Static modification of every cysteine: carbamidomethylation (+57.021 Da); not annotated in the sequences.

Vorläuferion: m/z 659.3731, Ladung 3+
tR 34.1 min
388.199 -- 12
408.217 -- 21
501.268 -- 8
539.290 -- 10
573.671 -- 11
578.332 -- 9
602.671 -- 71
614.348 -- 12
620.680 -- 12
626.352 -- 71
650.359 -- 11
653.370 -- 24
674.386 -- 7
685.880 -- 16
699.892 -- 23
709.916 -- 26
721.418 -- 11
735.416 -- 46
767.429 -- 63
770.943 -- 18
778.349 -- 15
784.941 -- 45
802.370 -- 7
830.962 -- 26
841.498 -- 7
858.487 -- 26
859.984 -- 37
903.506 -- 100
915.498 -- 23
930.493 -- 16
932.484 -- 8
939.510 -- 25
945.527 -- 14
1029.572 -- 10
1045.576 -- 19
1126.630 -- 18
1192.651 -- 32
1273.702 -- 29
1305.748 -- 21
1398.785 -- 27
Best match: VASGKDLLFVRPDAVFNK
Estimated confidence: almost certain, 99%
Chemical formula: C91H146N24O25
Calculated mass: 1975.0891 Da
Matched intensity: 71%
Measured neutral mass: 1975.097 Da
Marked peaks:
408.217: y3
578.332: y5
602.671: y16+++
626.352: y17+++
653.370: y11++
699.892: b13++
709.916: y12++
735.416: b14++
767.429: y13++
784.941: b15++
858.487: b16++
859.984: y15++
903.506: y16++
915.498: b17++
930.493: y17-NH3++
1045.576: y9
1192.651: y10
1305.748: y11
1398.785: b13

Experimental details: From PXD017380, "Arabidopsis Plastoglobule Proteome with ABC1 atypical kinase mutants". Species: Arabidopsis thaliana. The sample: strain: Col-0; time: 2.5 weeks growth; medium: soil, 16 hour photoperiod. Protease for the digest: trypsin. MS/MS acquired on Q Exactive.